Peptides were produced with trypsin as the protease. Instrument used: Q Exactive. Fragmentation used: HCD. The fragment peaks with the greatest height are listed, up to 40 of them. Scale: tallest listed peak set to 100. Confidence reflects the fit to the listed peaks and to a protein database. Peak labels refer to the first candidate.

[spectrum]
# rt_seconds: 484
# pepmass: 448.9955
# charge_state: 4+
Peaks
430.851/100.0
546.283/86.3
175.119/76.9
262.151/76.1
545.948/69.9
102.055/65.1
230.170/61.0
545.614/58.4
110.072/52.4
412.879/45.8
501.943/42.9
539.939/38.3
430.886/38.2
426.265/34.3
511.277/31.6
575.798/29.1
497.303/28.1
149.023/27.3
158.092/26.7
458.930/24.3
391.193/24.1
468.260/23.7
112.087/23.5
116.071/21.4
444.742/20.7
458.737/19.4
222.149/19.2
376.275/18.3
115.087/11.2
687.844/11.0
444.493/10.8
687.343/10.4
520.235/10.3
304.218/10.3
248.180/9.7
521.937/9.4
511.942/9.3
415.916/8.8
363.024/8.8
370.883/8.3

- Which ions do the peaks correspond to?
  175.119 is y1+ | 262.151 is y2+ | 391.193 is y3+ | 520.235 is y4+ | 575.798 is y8++ | 222.149 is b2++ | 458.737 is b7++ | 468.260 is b9+++ | 511.277 is b10+++ | 158.092 is y1-NH3+ | 426.265 is b2-NH3+ | 497.303 is b3-NH3+ | 444.493 is prec-H2O++++ | 102.055 is immonium E | 112.087 is immonium R-NH3 | 230.170 is whole tag | 444.742 is prec-H2O++++ 13C

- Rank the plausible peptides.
  (tmt)-GRAEGSEK(tmt)EESR - 99%

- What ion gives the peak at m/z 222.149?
  m/z: 222.149 | Ion: b2++ | Description: the first 2 residues (GR), charge 2+

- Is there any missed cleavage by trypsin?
  Number missed: 2, directly after R2 and K8.

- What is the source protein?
  Leucine-rich repeat-containing protein 47 (LRRC47, Q8N1G4), residues 270 to 281.

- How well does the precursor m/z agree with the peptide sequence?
  A theoretical m/z of 448.9943 puts the error at +2.7 ppm.